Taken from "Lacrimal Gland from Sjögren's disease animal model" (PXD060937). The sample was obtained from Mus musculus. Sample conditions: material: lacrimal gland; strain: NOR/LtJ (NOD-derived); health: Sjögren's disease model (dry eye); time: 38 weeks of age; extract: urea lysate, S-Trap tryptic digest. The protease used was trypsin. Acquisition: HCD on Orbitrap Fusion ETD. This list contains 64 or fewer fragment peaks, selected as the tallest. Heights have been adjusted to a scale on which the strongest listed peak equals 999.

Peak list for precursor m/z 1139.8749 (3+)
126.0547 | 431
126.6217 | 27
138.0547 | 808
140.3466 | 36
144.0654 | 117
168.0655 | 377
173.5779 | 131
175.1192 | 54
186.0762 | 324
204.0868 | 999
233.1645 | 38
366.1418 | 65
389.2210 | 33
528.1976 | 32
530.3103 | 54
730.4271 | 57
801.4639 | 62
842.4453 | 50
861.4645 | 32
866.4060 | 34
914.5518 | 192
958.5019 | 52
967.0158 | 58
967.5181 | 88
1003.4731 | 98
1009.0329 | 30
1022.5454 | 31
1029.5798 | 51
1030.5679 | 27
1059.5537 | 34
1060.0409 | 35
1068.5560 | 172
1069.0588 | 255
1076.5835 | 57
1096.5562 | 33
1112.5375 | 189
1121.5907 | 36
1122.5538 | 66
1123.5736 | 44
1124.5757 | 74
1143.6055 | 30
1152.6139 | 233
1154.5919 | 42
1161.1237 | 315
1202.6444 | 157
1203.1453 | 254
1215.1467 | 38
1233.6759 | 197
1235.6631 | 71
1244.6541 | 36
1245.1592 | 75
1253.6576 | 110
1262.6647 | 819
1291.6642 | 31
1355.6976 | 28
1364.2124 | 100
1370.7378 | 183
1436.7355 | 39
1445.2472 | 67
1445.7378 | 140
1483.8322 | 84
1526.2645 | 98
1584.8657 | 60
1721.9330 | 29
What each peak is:
175.12,y1
530.31,y4
730.43,y6
801.46,y7
914.55,y8
1029.58,y9
1233.68,y11
1370.74,y12
1584.87,y14
1721.93,y15
861.46,y15++
967.02,y17++
389.22,b3
958.50,y17-NH3++
233.16,a2
138.05,HexNAc fragment
144.07,HexNAc fragment
168.07,HexNAc-2H2O
186.08,HexNAc-H2O
204.09,HexNAc
366.14,HexHexNAc
528.20,Hex2HexNAc
1161.12,Y0++
1262.66,Y1++
1364.21,Y2++
1526.26,Y4++
967.52,y17++ isotope
Leading candidate: LFQPN[+1095.3966]HTIHGFDLASINIQR as its M+1 isotope
Est. probability: 90%
Chemical formula: C147H230N34O59
Explained intensity: 61%
Backbone bonds with an ion: 11 of 19
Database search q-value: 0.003
From protein: Lactoperoxidase (Lpo, Q5SW46)
Residues: 536-555
Observed mass: 3416.603 Da (M+1 peak)